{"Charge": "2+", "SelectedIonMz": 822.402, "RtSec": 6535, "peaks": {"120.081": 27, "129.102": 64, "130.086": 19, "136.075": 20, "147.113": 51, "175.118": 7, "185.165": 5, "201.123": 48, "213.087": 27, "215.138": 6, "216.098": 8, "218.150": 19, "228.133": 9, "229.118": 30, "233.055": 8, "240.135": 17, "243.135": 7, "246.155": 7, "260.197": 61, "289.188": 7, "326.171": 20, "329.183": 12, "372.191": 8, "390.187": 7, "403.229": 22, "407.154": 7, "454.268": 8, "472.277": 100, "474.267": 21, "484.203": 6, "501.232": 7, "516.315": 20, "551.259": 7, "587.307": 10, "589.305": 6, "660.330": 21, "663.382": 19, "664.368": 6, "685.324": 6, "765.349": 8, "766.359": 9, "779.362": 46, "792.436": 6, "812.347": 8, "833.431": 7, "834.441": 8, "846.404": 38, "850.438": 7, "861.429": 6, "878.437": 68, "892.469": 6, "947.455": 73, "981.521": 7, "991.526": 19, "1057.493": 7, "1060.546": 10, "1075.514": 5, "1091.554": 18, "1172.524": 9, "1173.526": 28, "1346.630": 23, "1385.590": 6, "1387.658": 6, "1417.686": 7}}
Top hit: KENEYFFVDPDLK (confidence 99%)
PTMs: none | Matched intensity: 38% | Cleavages seen: 7 of 12 | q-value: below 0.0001 | Protein match: Tyrosine-protein phosphatase non-receptor type 13 (Ptpn13, Q64512) | Residues: 612-624 | Species: Mus musculus
Ions assigned: 472.28 is y4 | 129.10 is y1-H2O | 260.20 is y2 | 147.11 is y1 | 120.08 is imm(F) | 326.17 is int(PDL) | 136.08 is imm(Y) | 130.09 is y1-NH3 | 240.14 is b2-H2O | 587.31 is y5 | 1172.52 is b9 | 454.27 is y4-H2O | 372.19 is b3 | 501.23 is b4 | 407.15 is int(NEY) | 1057.49 is b8 | 833.43 is y7 | 484.20 is b4-NH3 | 685.32 is y11-NH3(2+)

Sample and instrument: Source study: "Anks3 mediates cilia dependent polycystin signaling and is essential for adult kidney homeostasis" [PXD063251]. Source organism: Mus musculus. Conditions of this sample: strain: Pkd1 flox/flox; Pax8rtTA; TetOCre; material: primary kidney cell culture; extract: anti-Anks3 immunoprecipitate, 75 kDa gel band. Peptides were produced with trypsin as the protease. The instrument was Q Exactive Plus.